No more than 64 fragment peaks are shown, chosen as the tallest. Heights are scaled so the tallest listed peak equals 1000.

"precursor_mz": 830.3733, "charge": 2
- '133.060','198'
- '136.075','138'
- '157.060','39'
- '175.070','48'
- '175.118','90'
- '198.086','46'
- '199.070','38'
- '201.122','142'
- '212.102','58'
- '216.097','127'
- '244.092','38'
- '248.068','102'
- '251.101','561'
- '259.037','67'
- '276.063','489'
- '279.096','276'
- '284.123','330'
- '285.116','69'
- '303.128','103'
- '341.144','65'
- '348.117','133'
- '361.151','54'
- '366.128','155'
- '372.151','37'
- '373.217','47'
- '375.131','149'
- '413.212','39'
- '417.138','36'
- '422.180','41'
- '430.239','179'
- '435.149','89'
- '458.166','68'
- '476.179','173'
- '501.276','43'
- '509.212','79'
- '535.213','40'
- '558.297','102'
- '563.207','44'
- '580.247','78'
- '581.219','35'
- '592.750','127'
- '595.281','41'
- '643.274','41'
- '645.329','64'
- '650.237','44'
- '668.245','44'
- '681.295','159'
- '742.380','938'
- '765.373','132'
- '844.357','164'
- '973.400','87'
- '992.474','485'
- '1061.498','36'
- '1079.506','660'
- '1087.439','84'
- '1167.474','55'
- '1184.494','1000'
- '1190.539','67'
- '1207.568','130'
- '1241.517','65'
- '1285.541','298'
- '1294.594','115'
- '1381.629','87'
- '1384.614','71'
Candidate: DYSSQSYSPSGAGPTR (fairly high, 90%)
Modified residues: none | Calculated monoisotopic mass: 1658.7172 Da | Precursor mass error: +8.9 ppm | Intensity explained: 53% | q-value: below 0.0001 | From protein: Keratin, type II cytoskeletal 8 (LOC115577207, A0A671WU88) | Observed mass: 1658.732 Da
Labelled peaks:
- '133.060','198' (n/a)
- '136.075','138' (immonium Y)
- '157.060','39' (int SS-18)
- '175.070','48' (int SS)
- '175.118','90' (y1)
- '198.086','46' (int SQ-18)
- '199.070','38' (n/a)
- '201.122','142' (n/a)
- '212.102','58' (n/a)
- '216.097','127' (int SQ)
- '244.092','38' (n/a)
- '248.068','102' (n/a)
- '251.101','561' (a2)
- '259.037','67' (n/a)
- '276.063','489' (n/a)
- '279.096','276' (b2)
- '284.123','330' (n/a)
- '285.116','69' (int SSQ-18)
- '303.128','103' (int SSQ)
- '341.144','65' (n/a)
- '348.117','133' (b3-18)
- '361.151','54' (n/a)
- '366.128','155' (b3)
- '372.151','37' (n/a)
- '373.217','47' (y3)
- '375.131','149' (n/a)
- '413.212','39' (y4-17)
- '417.138','36' (n/a)
- '422.180','41' (n/a)
- '430.239','179' (y4)
- '435.149','89' (b4-18)
- '458.166','68' (n/a)
- '476.179','173' (n/a)
- '501.276','43' (y5)
- '509.212','79' (n/a)
- '535.213','40' (n/a)
- '558.297','102' (y6)
- '563.207','44' (b5-18)
- '580.247','78' (n/a)
- '581.219','35' (b5)
- '592.750','127' (n/a)
- '595.281','41' (y12-18^2)
- '643.274','41' (n/a)
- '645.329','64' (y7)
- '650.237','44' (b6-18)
- '668.245','44' (b6)
- '681.295','159' (n/a)
- '742.380','938' (y8)
- '765.373','132' (n/a)
- '844.357','164' (n/a)
- '973.400','87' (n/a)
- '992.474','485' (y10)
- '1061.498','36' (y11-18)
- '1079.506','660' (y11)
- '1087.439','84' (n/a)
- '1167.474','55' (n/a)
- '1184.494','1000' (n/a)
- '1190.539','67' (y12-17)
- '1207.568','130' (y12)
- '1241.517','65' (n/a)
- '1285.541','298' (n/a)
- '1294.594','115' (y13)
- '1381.629','87' (y14)
- '1384.614','71' (n/a)
Another precursor seems to contribute: DC[Carbamidomethyl]VTPNEYTASC[Carbamidomethyl]SR (2+), giving b2 276.06, b3 375.13, y3 422.18, b4 476.18, y4 509.21, y5 580.25, y6 681.30, y7 844.36, y8 973.40, y9 1087.44, y10 1184.49, y11 1285.54, y12 1384.61

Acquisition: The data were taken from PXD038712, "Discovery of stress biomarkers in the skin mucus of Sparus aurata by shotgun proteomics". The biological source of the sample is Sparus aurata. Sample conditions: material: skin mucus; treatment: repeated net-handling. The proteins had been digested by trypsin. Spectra from Q Exactive.